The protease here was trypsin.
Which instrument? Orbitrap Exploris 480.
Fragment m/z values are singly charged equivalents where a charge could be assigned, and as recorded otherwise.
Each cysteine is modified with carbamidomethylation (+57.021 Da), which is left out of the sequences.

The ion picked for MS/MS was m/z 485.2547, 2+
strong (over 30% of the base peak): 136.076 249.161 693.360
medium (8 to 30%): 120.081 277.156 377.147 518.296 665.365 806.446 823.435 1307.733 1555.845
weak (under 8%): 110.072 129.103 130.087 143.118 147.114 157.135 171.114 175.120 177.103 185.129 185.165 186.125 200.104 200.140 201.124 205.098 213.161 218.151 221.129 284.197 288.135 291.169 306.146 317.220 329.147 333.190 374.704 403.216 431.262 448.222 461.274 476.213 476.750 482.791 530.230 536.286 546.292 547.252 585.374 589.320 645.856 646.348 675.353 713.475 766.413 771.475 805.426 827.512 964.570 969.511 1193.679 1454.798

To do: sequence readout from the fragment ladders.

The precursor at m/z 485.2547 with charge 2+ has a neutral mass of 968.495 Da.

Reading from the C-terminal end, the y series starts at water plus a proton (19.018):
y1 147.114: +128.096 = K
y2 218.151: +71.037 = A
y3 317.220: +99.069 = V
y4 431.262: +114.042 = N
y5 546.292: +115.030 = D
y6 693.360: +147.068 = F
y7 806.446: +113.086 = L/I
From the last y ion up to MH+: 163.06 = Y

The matched sequence, YIFDNVAK, has a theoretical mass of 968.497 Da. Telling L from I takes more than these masses.

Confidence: near certain, 99%
Marked peaks: 120.081 is imm F | 129.103 is y1-H2O | 130.087 is y1-NH3 | 136.076 is imm Y | 143.118 is int(VA-CO) | 147.114 is y1 | 171.114 is int(VA) | 200.140 is y2-H2O | 201.124 is y2-NH3 | 218.151 is y2 | 249.161 is a2 | 277.156 is b2 | 317.220 is y3 | 329.147 is int(DNV) | 377.147 is int(FDN) | 431.262 is y4 | 476.213 is int(FDNV) | 476.750 is precursor-NH3 2+ | 546.292 is y5 | 675.353 is y6-H2O | 693.360 is y6 | 806.446 is y7 | 969.511 is precursor